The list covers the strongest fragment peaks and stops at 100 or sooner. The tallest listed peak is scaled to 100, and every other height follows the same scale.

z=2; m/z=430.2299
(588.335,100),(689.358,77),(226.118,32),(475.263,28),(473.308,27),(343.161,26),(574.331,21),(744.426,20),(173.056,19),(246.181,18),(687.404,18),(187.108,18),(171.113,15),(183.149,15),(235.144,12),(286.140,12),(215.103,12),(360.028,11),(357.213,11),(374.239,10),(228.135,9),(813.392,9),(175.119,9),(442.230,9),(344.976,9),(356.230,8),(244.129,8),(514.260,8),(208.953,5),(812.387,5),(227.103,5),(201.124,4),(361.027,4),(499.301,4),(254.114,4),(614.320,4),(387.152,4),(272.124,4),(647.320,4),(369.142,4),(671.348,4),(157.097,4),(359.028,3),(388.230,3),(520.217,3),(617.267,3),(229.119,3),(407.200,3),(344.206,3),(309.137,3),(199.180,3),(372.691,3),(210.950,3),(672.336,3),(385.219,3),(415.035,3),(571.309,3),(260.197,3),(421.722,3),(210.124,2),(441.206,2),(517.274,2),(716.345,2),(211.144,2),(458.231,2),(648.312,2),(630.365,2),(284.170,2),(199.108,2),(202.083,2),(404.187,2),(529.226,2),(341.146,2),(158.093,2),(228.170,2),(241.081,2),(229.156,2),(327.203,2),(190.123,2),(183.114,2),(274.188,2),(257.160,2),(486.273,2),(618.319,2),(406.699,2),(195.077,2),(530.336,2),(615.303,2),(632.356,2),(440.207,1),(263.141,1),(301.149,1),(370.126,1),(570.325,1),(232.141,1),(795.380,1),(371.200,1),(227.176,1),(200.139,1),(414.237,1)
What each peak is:
mz,ion
173.056,b_2
228.170,y_2-H2O
229.156,y_2-NH3
244.129,a_3
246.181,y_2
254.114,b_3-H2O
272.124,b_3
327.203,VQV internal
343.161,DVQ internal
344.206,y_6++
356.230,y_3-H2O
357.213,y_3-NH3
369.142,b_4-H2O
370.126,b_4-NH3
374.239,y_3
387.152,b_4
442.230,VDVQ internal
473.308,y_4
570.325,y_5-H2O
571.309,y_5-NH3
588.335,y_5
687.404,y_6
744.426,y_7
ID: N(+0.98)GVDVQVK [confident]
Elemental formula: C36H62N10O14
Precursor mass error: +0.6 ppm
Order not fixed by the main ion series: V7-K8

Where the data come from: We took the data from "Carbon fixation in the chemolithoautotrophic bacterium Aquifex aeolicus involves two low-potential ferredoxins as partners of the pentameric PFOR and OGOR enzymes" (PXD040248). Taxon: Aquifex aeolicus. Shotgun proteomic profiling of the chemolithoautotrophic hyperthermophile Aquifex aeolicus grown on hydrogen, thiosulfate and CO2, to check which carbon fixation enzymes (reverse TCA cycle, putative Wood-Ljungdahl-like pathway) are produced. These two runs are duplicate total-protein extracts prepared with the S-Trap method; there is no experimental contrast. Sample conditions: strain: VF5; material: cells; medium: SME mineral medium with thiosulfate under H2/CO2; time: late exponential phase; extract: total protein extract (5% SDS), S-Trap digestion. Digestion was done with trypsin. The measurements used Q Exactive as the mass spectrometer and HCD for fragmentation.